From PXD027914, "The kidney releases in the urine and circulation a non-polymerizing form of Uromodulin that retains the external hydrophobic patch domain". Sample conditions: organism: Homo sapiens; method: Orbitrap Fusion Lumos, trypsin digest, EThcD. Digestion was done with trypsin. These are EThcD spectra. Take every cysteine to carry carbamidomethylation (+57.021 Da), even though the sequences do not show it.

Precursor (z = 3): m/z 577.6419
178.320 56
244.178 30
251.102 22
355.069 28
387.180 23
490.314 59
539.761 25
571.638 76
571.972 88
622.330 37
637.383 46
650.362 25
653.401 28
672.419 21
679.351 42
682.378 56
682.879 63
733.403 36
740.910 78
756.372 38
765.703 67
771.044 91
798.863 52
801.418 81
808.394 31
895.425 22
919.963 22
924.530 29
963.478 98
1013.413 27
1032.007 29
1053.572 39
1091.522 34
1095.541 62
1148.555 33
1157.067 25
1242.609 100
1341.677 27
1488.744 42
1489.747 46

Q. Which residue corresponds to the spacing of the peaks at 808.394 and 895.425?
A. Gap 87.031: serine (S), residue mass 87.032.

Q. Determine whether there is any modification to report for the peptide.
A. No.

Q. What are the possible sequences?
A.
#1 SYTRPGESTVFVFLK [99%]

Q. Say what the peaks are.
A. [(653.401, "y5"), (740.910, "y13 2+"), (244.178, "z2"), (490.314, "z4"), (637.383, "z5"), (924.530, "z8"), (1053.572, "z9"), (682.378, "z12 2+"), (251.102, "b2"), (539.761, "b10 2+"), (622.330, "c5"), (679.351, "c6"), (808.394, "c7"), (895.425, "c8"), (1095.541, "c10"), (1242.609, "c11"), (1341.677, "c12"), (1488.744, "c13"), (801.418, "c14 2+"), (387.180, "b7-H2O 2+"), (571.638, "precursor-H2O 3+"), (571.972, "precursor-H2O 3+ isotope"), (682.879, "z12 2+ isotope"), (1489.747, "c13 isotope")]

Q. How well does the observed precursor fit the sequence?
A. The computed m/z is 577.6419; the error is therefore 0.0 ppm.